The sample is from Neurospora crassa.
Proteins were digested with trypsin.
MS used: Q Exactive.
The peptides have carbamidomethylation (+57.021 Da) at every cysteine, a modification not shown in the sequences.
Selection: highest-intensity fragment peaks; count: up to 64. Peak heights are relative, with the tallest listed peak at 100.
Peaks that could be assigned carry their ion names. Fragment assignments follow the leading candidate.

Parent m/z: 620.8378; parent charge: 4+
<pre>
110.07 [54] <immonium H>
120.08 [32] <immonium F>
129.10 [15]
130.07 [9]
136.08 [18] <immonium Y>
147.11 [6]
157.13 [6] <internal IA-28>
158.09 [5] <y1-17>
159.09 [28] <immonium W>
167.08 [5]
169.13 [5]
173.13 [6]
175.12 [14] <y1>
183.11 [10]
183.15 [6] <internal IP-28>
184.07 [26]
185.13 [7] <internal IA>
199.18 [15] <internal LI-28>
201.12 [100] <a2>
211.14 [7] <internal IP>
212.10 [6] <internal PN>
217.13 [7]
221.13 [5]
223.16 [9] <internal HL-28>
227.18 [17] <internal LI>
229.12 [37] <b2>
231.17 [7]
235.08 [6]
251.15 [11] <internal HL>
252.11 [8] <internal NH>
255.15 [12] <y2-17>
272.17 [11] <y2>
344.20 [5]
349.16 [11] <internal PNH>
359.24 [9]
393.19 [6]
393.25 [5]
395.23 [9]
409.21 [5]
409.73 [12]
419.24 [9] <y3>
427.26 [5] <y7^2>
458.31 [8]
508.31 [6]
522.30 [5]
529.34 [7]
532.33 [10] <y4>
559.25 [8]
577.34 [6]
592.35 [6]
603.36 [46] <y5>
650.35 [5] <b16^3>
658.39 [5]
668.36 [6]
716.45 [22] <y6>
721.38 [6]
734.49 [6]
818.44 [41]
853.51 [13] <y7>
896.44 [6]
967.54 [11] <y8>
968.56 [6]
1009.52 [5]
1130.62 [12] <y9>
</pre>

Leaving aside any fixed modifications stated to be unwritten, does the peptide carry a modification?
The answer is no.

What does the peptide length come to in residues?
Its length is 20 residues.

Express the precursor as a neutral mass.
A neutral mass of 2479.322 Da follows from (m/z − 1.00728) × 4.

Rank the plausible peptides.
DLIPNHLTFWLYNHIALFPR (0.99)

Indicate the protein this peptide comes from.
Leucine--tRNA ligase, cytoplasmic (leu-6, P10857), residues 719 to 738.